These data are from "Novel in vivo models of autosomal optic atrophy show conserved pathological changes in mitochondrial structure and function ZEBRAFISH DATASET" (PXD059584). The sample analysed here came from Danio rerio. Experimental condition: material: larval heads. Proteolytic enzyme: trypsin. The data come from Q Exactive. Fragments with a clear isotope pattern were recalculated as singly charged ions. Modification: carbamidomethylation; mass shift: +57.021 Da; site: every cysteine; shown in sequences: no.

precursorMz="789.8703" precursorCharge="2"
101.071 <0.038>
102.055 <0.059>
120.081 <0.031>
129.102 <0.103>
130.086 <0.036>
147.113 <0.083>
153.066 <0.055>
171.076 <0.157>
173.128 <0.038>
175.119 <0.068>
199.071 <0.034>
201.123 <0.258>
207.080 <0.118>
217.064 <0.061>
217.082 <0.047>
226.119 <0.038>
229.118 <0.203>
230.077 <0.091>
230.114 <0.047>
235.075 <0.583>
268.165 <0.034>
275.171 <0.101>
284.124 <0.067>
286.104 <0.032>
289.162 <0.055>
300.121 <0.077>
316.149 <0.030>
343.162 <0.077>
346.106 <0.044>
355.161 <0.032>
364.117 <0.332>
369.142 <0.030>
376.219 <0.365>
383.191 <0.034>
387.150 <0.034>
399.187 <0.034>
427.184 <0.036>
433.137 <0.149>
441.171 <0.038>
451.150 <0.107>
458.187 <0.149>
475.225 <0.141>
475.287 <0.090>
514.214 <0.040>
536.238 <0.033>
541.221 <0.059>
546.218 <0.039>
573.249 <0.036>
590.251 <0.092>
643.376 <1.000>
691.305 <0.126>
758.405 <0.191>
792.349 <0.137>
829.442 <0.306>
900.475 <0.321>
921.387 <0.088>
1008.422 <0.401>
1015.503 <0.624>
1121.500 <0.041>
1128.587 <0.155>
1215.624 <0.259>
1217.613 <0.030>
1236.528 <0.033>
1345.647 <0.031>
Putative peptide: M(+15.99)SESLDAADPAVTGAK, 99%
Mods: oxidation on M1
Precursor error: +1.1 ppm
Backbone bonds with an ion: 12 of 15
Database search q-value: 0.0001
From protein: Ras-related protein Rab-3 (rab3ab, Q5RGB5)
Protein positions: 187-202
Order not fixed by the main ion series: M1-S2, P10-A11, G14-A15
Ions assigned:
ion	m/z
y(1) +K	147.11
y(3) +GA	275.17
y(4) +T	376.22
y(5) +V	475.29
y(7) +PA	643.38
y(8) +D	758.41
y(9) +A	829.44
y(10) +A	900.48
y(11) +D	1015.50
y(12) +L	1128.59
y(13) +S	1215.62
b(2) +M(+15.99)S	235.08
b(3) +E	364.12
b(4) +S	451.15
y(1)-H2O	129.10
y(1)-NH3	130.09
y(2)-NH3	201.12
b(2)-CH4SO	171.08
b(2)-H2O	217.06
b(3)-CH4SO	300.12
b(3)-H2O	346.11
b(4)-CH4SO	387.15
b(4)-H2O	433.14
b(5)-H2O	546.22
a(2)	207.08
SE-H2O internal	199.07
SE internal	217.08
LD internal	229.12
TGA internal	230.11
PAV internal	268.17
ADP internal	284.12
SLD internal	316.15
AADP internal	355.16
DPAV internal	383.19
imm(E)	102.06